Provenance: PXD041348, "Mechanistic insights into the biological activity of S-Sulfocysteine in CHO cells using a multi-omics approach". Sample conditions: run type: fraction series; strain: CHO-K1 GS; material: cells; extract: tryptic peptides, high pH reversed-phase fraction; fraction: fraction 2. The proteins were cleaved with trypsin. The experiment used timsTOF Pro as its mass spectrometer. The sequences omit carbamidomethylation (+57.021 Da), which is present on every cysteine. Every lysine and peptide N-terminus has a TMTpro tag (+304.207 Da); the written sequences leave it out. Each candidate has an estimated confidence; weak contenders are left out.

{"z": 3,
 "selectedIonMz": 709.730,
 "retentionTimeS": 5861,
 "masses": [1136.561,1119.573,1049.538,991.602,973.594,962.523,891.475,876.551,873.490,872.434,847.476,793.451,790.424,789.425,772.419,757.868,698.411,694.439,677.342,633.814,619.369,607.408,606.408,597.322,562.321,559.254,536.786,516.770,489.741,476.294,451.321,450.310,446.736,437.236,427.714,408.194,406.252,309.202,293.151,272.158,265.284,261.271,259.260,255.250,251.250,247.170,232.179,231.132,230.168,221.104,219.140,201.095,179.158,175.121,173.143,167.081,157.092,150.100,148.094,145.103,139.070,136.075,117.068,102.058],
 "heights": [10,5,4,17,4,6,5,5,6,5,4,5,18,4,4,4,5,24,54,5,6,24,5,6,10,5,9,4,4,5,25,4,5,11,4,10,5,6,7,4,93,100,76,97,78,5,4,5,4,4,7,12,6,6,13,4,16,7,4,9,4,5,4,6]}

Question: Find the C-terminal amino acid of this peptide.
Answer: Lysine (K)

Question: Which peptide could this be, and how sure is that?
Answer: EQDITASSPSLSGVK
Certainty: high, 99%

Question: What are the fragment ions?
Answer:
y1 451.32
b2 562.32
y3 607.41
b3 677.34
y4 694.44
b4-H2O 772.42
b4 790.42
y14 2+ 847.48
y6-H2O 876.55
b5 891.48
b6 962.52
y7-H2O 973.59
y7 991.60
b7 1049.54
b8 1136.56

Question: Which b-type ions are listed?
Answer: b2, b3, b4, b5, b6, b7 and b8.

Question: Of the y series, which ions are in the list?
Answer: y1, y3, y4, y7 and y14.

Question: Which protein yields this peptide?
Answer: DNA primase large subunit (I79_016555, G3HZP7), residues 163 to 177; it is shared, with other genes numbering 4.